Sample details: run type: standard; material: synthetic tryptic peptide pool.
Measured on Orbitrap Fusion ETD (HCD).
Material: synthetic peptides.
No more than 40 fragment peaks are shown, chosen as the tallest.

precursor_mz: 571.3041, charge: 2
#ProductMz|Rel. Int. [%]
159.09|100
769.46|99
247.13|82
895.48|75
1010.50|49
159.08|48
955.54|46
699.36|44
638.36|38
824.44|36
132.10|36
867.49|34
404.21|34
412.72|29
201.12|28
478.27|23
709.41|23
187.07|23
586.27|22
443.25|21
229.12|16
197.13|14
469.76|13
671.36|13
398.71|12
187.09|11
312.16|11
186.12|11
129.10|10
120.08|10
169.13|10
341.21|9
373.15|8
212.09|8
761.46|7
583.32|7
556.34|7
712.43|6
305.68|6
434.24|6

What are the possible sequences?
DAWGRLPVDL
Assignment confidence: confident, 99%

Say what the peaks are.
132.10 [y1]; 159.08 [a2]; 159.09 [imm(W)]; 169.13 [int. PV-CO]; 187.07 [b2]; 197.13 [int. PV]; 229.12 [y2-H2O]; 247.13 [y2]; 312.16 [int. PVD]; 373.15 [b3]; 398.71 [b7^2]; 443.25 [y4]; 469.76 [y8-NH3^2]; 478.27 [y8^2]; 556.34 [y5]; 586.27 [b5]; 671.36 [a6]; 699.36 [b6]; 712.43 [y6]; 769.46 [y7]; 867.49 [a8]; 895.48 [b8]; 955.54 [y8]; 1010.50 [b9]

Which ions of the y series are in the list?
y1, y2, y4, y5, y6, y7 and y8.